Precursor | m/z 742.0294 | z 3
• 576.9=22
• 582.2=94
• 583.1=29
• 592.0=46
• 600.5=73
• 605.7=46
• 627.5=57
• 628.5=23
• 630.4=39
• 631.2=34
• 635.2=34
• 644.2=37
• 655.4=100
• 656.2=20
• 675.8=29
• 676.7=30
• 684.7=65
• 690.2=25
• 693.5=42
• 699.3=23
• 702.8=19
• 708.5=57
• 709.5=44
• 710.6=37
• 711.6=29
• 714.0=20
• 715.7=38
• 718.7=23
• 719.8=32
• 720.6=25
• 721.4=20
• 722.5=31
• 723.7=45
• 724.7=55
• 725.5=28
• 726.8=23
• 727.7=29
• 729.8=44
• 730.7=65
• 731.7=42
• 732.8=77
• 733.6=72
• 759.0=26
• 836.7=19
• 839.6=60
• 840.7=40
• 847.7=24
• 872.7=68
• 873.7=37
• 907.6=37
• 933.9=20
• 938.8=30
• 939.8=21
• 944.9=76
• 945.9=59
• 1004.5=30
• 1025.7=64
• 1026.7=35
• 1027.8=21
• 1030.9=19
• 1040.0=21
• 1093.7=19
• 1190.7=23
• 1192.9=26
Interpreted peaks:
- y6, 708.5
- y7, 839.6
- y8, 938.8
- y9, 1025.7
- y12++, 684.7
- b10++, 600.5
- b11++, 644.2
- b12++, 693.5
- b13++, 759.0
- b18++, 1040.0
- y8 iso1, 939.8
- y9 iso1, 1026.7
Best candidate: TDDQIRQDNISVMYNNVAK
How sure: 0.99
Also possible: nothing close
Molecular formula: C92H150N28O34S; Monoisotopic mass: 2223.0590 Da; Precursor error: +3.3 ppm; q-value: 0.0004; Precursor neutral mass: 2223.066 Da; Order not shown by the fragments: T1-Q7, D8-I10, Y14-A18

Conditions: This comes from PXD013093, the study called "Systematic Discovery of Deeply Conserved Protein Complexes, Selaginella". This one is from Selaginella moellendorffii. Experimental condition: run type: fraction series; material: green tissue; extract: native protein extract, size exclusion chromatography; fraction: SEC fraction 26. Enzymatic digestion was performed using trypsin. Source instrument: Orbitrap Fusion Lumos. Expect fragment mass errors of up to 0.5 m/z.